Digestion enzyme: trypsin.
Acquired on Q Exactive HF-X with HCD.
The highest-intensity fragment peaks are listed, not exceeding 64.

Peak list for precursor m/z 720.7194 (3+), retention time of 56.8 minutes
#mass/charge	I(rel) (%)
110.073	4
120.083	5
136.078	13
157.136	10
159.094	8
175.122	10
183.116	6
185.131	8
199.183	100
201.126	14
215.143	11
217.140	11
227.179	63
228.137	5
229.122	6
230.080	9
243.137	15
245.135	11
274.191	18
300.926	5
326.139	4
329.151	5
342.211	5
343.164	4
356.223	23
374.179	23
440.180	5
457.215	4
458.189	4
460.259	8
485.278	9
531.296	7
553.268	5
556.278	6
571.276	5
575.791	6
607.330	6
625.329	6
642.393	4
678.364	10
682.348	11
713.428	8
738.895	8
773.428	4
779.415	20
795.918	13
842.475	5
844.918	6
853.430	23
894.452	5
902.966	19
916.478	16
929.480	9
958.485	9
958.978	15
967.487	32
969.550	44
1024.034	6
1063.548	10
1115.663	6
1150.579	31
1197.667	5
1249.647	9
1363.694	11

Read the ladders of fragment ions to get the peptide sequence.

The uncharged mass of the precursor at m/z 720.7194 (3+) is 2159.136 Da.

y ladder, starting at 19.018 for water plus a proton, read from the C-terminus:
y1 175.122: +156.104 = R
y2 274.191: +99.069 = V
y? 460.259: +186.068 = tentatively W, or A + D, or E + G, order unknown
y? 531.296: +71.037 = A
y? 678.364: +147.068 = F
y? 779.415: +101.051 = T
y? 916.478: +137.063 = H
y? 1063.548: +147.070 = F
y? 1150.579: +87.031 = S
y? 1249.647: +99.068 = V
y? 1363.694: +114.047 = N
Subtract the last y ion from the whole peptide (MH+): 796.45 = a gap, left open

b-ion series, N-terminus onward, starting at 1.007 (a proton):
b2 227.179: +226.172 = maybe L/I + L/I
b3 356.223: +129.044 = E

Across the two ladders, b 356.223 to the complement of y 1363.694: 441.23 = a gap, left open

These steps get as far as [226.172 Da]E[441.23 Da]NVSFHTFA[186.068 Da]VR, leaving the gaps open.

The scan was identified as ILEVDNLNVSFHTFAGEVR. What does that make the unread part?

- IL: calculated 226.168, observed 226.172
- VDNL: calculated 441.222, observed 441.23
- GE: calculated 186.064, observed 186.068
Total: 2159.101 Da calculated, 2159.136 Da from the precursor.

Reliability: confident, 99%
Fragment assignments: {"110.073": "Imm-H", "120.083": "Imm-F", "175.122": "y1", "199.183": "a2", "201.126": "int EV-CO", "215.143": "int LE-CO", "227.179": "b2", "228.137": "int NL", "229.122": "int EV", "230.080": "int DN", "243.137": "int LE", "274.191": "y2", "329.151": "int VDN", "343.164": "int DNL", "356.223": "b3", "460.259": "y4", "531.296": "y5", "575.791": "y10++", "625.329": "y11++", "678.364": "y6", "682.348": "y12++", "738.895": "y13++", "779.415": "y7", "795.918": "y14++", "844.918": "y15-NH3++", "853.430": "y15++", "902.966": "y16++", "916.478": "y8", "958.485": "y17-H2O++", "958.978": "y17-NH3++", "967.487": "y17++", "1024.034": "y18++", "1063.548": "y9", "1150.579": "y10", "1249.647": "y11", "1363.694": "y12"}